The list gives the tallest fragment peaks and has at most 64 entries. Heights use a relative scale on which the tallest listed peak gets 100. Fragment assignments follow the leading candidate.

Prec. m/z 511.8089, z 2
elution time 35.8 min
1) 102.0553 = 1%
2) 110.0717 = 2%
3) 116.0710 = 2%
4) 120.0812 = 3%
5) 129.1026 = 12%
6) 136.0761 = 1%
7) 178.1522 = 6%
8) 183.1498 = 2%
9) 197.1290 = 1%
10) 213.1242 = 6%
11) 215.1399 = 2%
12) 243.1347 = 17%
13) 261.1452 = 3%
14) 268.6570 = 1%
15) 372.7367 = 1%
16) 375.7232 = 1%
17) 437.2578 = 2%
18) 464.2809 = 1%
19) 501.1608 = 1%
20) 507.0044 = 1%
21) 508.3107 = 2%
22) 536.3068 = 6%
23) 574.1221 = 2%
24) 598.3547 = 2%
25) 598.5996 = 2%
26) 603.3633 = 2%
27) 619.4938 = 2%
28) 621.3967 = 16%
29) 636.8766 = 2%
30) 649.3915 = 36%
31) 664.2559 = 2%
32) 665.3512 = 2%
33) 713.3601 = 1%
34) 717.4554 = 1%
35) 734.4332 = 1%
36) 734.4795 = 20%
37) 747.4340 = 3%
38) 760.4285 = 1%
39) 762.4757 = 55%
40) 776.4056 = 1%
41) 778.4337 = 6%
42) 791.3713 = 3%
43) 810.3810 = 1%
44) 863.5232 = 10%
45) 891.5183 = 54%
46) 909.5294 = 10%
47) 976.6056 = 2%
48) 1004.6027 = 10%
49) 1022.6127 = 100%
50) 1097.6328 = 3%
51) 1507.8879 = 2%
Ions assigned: 261.15 = y2+ +EL, 536.31 = b5+, 268.66 = b5++, 649.39 = b6+ +L, 762.48 = b7+ +L, 891.52 = b8+ +E, 243.13 = y2-H2O+, 372.74 = b7-H2O++, 437.26 = b8-H2O++, 508.31 = a5+, 621.40 = a6+, 734.48 = a7+, 863.52 = a8+, 1022.61 = parent+, 102.06 = imm. E, 110.07 = imm. H
Peptide: KRGGHLLEL
ID confidence: 95%
Close rivals: nothing close
Mods: none
Explained intensity: 76%
Bonds covered: 4 of 8
Protein match: Lanosterol synthase (LSS, P48449)
Position in protein: 506-514
Neutral mass: 1021.603 Da

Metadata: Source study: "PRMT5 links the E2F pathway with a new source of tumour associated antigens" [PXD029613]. Derived from Homo sapiens. A protease was not used on the sample before the peptides were measured. These spectra were measured on Orbitrap Fusion Lumos.